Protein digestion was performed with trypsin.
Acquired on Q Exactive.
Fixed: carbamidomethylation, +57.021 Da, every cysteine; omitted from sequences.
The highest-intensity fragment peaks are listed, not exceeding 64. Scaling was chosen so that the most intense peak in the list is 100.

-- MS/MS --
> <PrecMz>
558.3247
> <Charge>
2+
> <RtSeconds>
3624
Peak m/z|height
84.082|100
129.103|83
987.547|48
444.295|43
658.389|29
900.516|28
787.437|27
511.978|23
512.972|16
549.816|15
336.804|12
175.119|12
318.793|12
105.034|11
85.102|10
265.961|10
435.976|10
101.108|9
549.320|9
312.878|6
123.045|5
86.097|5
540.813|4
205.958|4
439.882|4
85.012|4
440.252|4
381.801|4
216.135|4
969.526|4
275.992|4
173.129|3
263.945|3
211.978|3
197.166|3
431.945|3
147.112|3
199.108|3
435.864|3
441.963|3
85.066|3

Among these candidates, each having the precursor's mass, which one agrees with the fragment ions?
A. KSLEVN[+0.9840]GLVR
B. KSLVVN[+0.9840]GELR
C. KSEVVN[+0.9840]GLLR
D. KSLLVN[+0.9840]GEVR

KSLEVN[+0.9840]GLVR, labeled A.

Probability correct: 99%
Labelled peaks: 84.082 = immonium K-NH3, 86.097 = immonium L/I, 101.108 = a1, 175.119 = y1, 199.108 = b2-NH3, 216.135 = b2, 440.252 = b4-H2O, 444.295 = y4, 549.320 = precursor-H2O++, 549.816 = precursor-NH3++, 658.389 = y6, 787.437 = y7, 900.516 = y8, 987.547 = y9